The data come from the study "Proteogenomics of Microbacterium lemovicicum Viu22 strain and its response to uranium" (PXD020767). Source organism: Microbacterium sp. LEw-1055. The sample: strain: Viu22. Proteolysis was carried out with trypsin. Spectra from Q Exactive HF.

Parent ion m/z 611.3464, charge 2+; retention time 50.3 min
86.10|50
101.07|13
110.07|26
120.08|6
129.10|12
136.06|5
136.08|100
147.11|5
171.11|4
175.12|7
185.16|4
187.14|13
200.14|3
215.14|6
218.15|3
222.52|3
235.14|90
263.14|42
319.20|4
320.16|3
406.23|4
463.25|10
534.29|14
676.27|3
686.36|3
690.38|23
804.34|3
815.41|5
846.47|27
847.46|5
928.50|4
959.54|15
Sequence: YVIGVGVAGSTAK
ID confidence: 0.99
Lower-ranked matches: none found
Modifications: none
Elemental formula: C55H92N14O17
Mass error: +1.4 ppm
Cleavages seen: 9 of 12
Order not fixed by the main ion series: Y1-V2, G4-V5, G6-V7
What each peak is: 86.10 [immonium L/I], 129.10 [y1-18], 136.08 [immonium Y], 147.11 [y1], 171.11 [internal IG], 200.14 [y2-18], 218.15 [y2], 235.14 [a2], 263.14 [b2], 319.20 [y3], 406.23 [y4], 463.25 [y5], 534.29 [y6], 690.38 [y8], 846.47 [y10], 959.54 [y11]